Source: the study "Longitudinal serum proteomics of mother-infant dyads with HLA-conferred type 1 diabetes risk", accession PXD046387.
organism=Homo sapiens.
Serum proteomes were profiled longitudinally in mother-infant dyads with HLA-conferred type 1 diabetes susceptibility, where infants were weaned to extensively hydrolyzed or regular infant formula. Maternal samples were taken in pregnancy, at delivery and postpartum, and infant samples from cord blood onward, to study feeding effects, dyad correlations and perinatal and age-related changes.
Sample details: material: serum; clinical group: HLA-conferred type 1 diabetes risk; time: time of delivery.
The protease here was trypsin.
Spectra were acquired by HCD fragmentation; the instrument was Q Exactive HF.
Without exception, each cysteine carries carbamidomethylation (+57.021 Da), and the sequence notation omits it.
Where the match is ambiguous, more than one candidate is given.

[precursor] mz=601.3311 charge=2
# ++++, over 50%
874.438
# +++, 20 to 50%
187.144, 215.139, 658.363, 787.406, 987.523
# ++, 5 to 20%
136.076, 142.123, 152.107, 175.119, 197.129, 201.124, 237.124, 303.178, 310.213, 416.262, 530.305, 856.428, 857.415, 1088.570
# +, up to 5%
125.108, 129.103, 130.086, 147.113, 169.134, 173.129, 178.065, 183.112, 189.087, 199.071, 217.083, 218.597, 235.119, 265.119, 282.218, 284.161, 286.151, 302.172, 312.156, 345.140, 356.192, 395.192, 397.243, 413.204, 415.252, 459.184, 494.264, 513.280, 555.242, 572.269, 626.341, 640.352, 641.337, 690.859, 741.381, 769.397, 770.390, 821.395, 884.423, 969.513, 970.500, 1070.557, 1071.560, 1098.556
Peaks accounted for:
mz,ion
175.119,y1 +R
303.178,y2 +Q
416.262,y3 +I
530.305,y4 +N
658.363,y5 +Q
787.406,y6 +E
874.438,y7 +S
987.523,y8 +I
494.264,y8++
1088.570,y9 +T
215.139,b2 +LT
415.252,b4 +IS
286.151,y2-NH3
513.280,y4-NH3
641.337,y5-NH3
769.397,y6-H2O
856.428,y7-H2O
857.415,y7-NH3
969.513,y8-H2O
970.500,y8-NH3
1070.557,y9-H2O
197.129,b2-H2O
310.213,b3-H2O
397.243,b4-H2O
187.144,a2
173.129,IS-CO internal
183.112,IS-H2O internal
189.087,SE-CO internal
199.071,SE-H2O internal
201.124,IS internal
217.083,SE internal
284.161,TIS-H2O internal
302.172,TIS internal
345.140,SEQ internal
356.192,QNI internal
459.184,SEQN internal
1071.560,y9-H2O isotope
ID: LTISEQNIQR, probability 99%
Mods: none | Chemical formula: C50H88N16O18 | Calculated monoisotopic mass: 1200.6463 Da | Mass error: +1.2 ppm | Explained intensity: 84% | Cleavages seen: 9 of 9 | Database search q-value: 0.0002 | Measured neutral mass: 1200.648 Da